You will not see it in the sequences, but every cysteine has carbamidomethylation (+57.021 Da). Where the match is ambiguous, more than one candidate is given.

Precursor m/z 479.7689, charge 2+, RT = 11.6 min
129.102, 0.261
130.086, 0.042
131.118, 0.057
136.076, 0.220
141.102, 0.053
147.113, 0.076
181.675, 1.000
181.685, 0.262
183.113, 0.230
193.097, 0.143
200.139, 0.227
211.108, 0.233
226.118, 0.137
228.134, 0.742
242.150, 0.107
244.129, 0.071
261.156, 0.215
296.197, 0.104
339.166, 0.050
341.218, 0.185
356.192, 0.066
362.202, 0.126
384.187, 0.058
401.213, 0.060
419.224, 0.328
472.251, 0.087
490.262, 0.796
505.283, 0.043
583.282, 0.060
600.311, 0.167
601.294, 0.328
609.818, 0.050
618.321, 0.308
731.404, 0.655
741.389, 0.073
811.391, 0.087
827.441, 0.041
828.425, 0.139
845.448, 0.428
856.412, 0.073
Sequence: LNVQYPPK (0.25); or [Dimethyl]-AQIDNLTR (0.05); or [Dimethyl]-AQIDNITR (0.05)
Measured neutral mass: 957.523 Da
Explained peaks (top candidate):
* 228.134 = b(2)+
* 731.404 = y(6)+
* 845.448 = y(7)+
* 601.294 = b(5)-NH3+
* 618.321 = b(5)+
* 129.102 = y(1)-H2O+
* 211.108 = b(2)-NH3+
* 200.139 = a(2)+
* 136.076 = Imm-Y
* 341.218 = y(3)+
* 600.311 = b(5)-H2O+
* 828.425 = y(7)-NH3+
* 147.113 = y(1)+
* 244.129 = y(4)-NH3++
* 130.086 = y(1)-NH3+

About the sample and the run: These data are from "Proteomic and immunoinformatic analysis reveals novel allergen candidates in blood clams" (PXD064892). The peptides result from digestion with trypsin. Acquisition instrument: Orbitrap Exploris 240.